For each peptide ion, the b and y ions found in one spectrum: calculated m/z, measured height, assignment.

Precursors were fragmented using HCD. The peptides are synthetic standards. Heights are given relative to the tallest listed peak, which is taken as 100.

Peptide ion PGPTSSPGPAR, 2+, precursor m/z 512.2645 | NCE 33
[
155.081(39) <b(2)>
175.119(27) <y(1)>
400.230(9) <y(4)>
435.227(100) <y(9)(2+)>
463.738(11) <y(10)(2+)>
497.283(75) <y(5)>
527.246(6) <b(6)>
584.315(51) <y(6)>
671.347(59) <y(7)>
772.395(32) <y(8)>
869.448(27) <y(9)>
926.469(78) <y(10)>
]

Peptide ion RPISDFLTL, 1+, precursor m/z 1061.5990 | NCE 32
[
254.161(9) <b(2)>
454.277(5) <b(4)>
569.304(100) <b(5)>
716.373(4) <b(6)>
829.457(5) <b(7)>
905.498(4) <y(8)>
930.504(16) <b(8)>
]

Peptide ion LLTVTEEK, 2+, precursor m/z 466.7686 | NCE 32
[
147.113(12) <y(1)>
227.175(26) <b(2)>
276.155(16) <y(2)>
328.223(3) <b(3)>
405.198(7) <y(3)>
410.227(1) <y(7)(2+)>
506.246(36) <y(4)>
605.314(16) <y(5)>
706.362(100) <y(6)>
819.446(18) <y(7)>
]

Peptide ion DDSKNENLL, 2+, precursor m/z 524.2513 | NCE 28
[
132.102(72) <y(1)>
231.061(44) <b(2)>
245.186(31) <y(2)>
318.093(5) <b(3)>
345.140(2) <b(6)(2+)>
359.229(1) <y(3)>
402.162(36) <b(7)(2+)>
446.188(4) <b(4)>
458.704(18) <b(8)(2+)>
560.231(5) <b(5)>
602.314(1) <y(5)>
689.274(20) <b(6)>
730.409(5) <y(6)>
803.317(100) <b(7)>
817.441(17) <y(7)>
916.401(26) <b(8)>
]

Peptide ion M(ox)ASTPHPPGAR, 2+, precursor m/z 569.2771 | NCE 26
[
219.080(32) <b(2)>
407.159(21) <b(4)>
497.283(100) <y(5)>
641.271(43) <b(6)>
731.395(83) <y(7)>
919.474(20) <y(9)>
]

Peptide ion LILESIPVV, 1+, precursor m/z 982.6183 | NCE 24
[
227.175(5) <b(2)>
314.207(46) <y(3)>
340.259(8) <b(3)>
427.292(12) <y(4)>
469.302(19) <b(4)>
556.334(58) <b(5)>
669.418(100) <b(6)>
]

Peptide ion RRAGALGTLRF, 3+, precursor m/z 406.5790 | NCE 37
[
157.108(18) <b(2)(2+)>
166.086(36) <y(1)>
221.138(5) <b(4)(2+)>
256.656(12) <b(5)(2+)>
313.198(7) <b(6)(2+)>
322.187(8) <y(2)>
341.709(22) <b(7)(2+)>
392.233(63) <b(8)(2+)>
435.271(32) <y(3)>
441.268(3) <b(4)>
448.775(17) <b(9)(2+)>
512.305(3) <b(5)>
536.319(17) <y(4)>
593.341(100) <y(5)>
682.411(4) <b(7)>
706.425(22) <y(6)>
834.483(7) <y(8)>
905.520(6) <y(9)>
]

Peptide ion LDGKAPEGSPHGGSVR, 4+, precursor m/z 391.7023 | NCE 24
[
175.119(2) <y(1)>
229.118(4) <b(2)>
306.664(2) <y(6)(2+)>
355.191(8) <y(7)(2+)>
360.512(6) <y(11)(3+)>
384.191(1) <y(12)(3+)>
426.890(3) <y(13)(3+)>
427.217(10) <y(9)(2+)>
428.214(2) <b(9)(2+)>
445.897(28) <y(14)(3+)>
475.262(10) <y(5)>
484.239(100) <y(15)(3+)>
491.739(5) <y(10)(2+)>
540.265(57) <y(11)(2+)>
575.784(28) <y(12)(2+)>
612.321(3) <y(6)>
709.374(6) <y(7)>
853.427(3) <y(9)>
982.470(1) <y(10)>
]

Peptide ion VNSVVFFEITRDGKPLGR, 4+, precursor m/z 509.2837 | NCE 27
[
175.119(14) <y(1)>
214.119(27) <b(2)>
221.642(13) <y(4)(2+)>
301.151(23) <b(3)>
314.200(13) <y(6)(2+)>
400.219(5) <b(4)>
442.277(25) <y(4)>
449.764(4) <y(8)(2+)>
463.593(8) <y(12)(3+)>
500.288(12) <y(9)(2+)>
512.616(40) <y(13)(3+)>
545.639(88) <y(14)(3+)>
556.830(14) <y(10)(2+)>
578.661(23) <y(15)(3+)>
601.665(13) <b(16)(3+)>
607.672(94) <y(16)(3+)>
621.352(33) <y(11)(2+)>
645.686(48) <y(17)(3+)>
646.356(26) <b(6)>
694.886(67) <y(12)(2+)>
768.420(88) <y(13)(2+)>
817.954(100) <y(14)(2+)>
867.489(14) <y(15)(2+)>
911.005(4) <y(16)(2+)>
]

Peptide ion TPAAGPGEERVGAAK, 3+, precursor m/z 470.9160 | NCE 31
[
147.113(18) <y(1)>
199.108(24) <b(2)>
218.150(5) <y(2)>
270.145(16) <b(3)>
289.187(1) <y(3)>
301.193(2) <y(6)(2+)>
341.182(6) <b(4)>
346.208(3) <y(4)>
365.714(11) <y(7)(2+)>
398.203(2) <b(5)>
430.235(1) <y(8)(2+)>
445.277(1) <y(5)>
458.746(3) <y(9)(2+)>
507.272(42) <y(10)(2+)>
533.270(1) <b(11)(2+)>
535.783(84) <y(11)(2+)>
552.278(1) <b(7)>
561.781(3) <b(12)(2+)>
571.302(91) <y(12)(2+)>
597.299(4) <b(13)(2+)>
606.820(100) <y(13)(2+)>
632.818(3) <b(14)(2+)>
655.347(22) <y(14)(2+)>
730.421(4) <y(7)>
859.463(2) <y(8)>
916.485(4) <y(9)>
1013.537(4) <y(10)>
1070.559(3) <y(11)>
1141.596(2) <y(12)>
]

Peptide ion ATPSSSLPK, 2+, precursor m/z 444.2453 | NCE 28
[
147.113(7) <y(1)>
173.092(13) <b(2)>
244.166(11) <y(2)>
270.145(1) <b(3)>
357.250(1) <y(3)>
358.203(100) <y(7)(2+)>
408.727(3) <y(8)(2+)>
444.282(5) <y(4)>
531.314(6) <y(5)>
618.346(17) <y(6)>
715.398(44) <y(7)>
]

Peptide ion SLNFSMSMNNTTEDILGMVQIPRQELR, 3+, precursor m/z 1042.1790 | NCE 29
[
175.119(14) <y(1)>
201.123(19) <b(2)>
288.203(5) <y(2)>
315.166(33) <b(3)>
399.733(14) <y(6)(2+)>
456.275(8) <y(7)(2+)>
462.235(10) <b(4)>
569.838(8) <y(9)(2+)>
663.869(14) <y(11)(2+)>
720.411(6) <y(12)(2+)>
776.953(20) <y(13)(2+)>
834.467(14) <y(14)(2+)>
898.988(7) <y(15)(2+)>
949.512(17) <y(16)(2+)>
1000.036(17) <y(17)(2+)>
1057.057(32) <y(18)(2+)>
1114.079(55) <y(19)(2+)>
1179.599(41) <y(20)(2+)>
1223.115(100) <y(21)(2+)>
1288.635(52) <y(22)(2+)>
1332.151(74) <y(23)(2+)>
1405.685(23) <y(24)(2+)>
]

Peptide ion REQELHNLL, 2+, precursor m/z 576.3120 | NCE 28
[
132.102(1) <y(1)>
245.186(2) <y(2)>
286.151(1) <b(2)>
359.229(2) <y(3)>
397.201(26) <b(6)(2+)>
414.210(1) <b(3)>
454.223(100) <b(7)(2+)>
496.288(3) <y(4)>
510.765(43) <b(8)(2+)>
543.252(6) <b(4)>
609.372(1) <y(5)>
656.336(13) <b(5)>
738.414(1) <y(6)>
793.395(13) <b(6)>
866.473(1) <y(7)>
907.438(2) <b(7)>
1020.522(1) <b(8)>
]